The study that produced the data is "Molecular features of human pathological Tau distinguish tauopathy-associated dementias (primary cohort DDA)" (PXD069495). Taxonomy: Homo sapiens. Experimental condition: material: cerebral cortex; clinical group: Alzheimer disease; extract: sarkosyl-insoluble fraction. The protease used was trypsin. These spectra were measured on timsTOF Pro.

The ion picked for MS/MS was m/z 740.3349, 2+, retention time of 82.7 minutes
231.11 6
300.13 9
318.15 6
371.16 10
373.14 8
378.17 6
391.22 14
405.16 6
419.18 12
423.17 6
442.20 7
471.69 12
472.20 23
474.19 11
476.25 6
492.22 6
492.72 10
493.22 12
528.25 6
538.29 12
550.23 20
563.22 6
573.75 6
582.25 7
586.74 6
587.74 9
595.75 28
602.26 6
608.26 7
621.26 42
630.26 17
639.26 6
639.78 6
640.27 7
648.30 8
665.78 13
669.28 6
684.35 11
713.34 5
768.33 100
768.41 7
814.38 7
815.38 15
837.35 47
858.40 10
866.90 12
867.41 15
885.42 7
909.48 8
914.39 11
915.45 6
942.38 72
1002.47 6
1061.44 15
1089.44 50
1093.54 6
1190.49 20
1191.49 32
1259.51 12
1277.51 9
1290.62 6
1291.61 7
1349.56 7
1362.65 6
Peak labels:
ion	m/z
y4	391.22
y5	538.29
b4	550.23
b5	621.26
b6	768.33
b7	942.38
b7++	471.69
b8	1089.44
b9	1190.49
b9++	595.75
b10++	639.26
b9-H2O++	586.74
b10-H2O	1259.51
b10-H2O++	630.26
b11-H2O++	665.78
a7	914.39
int(C(+71.04)FT-H2O)	405.16
int(C(+71.04)FT)	423.17
Match: DRYDAFC(+71.04)FTSAL
Match probability: 99%
Other contenders: nothing close
Error: +3.5 ppm | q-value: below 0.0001 | Source protein: Hyaluronan and proteoglycan link protein 2 (HAPLN2, Q9GZV7) | Position in protein: 234-245 | Neutral mass: 1478.655 Da | Order not fixed by the main ion series: D1-D4, A11-L12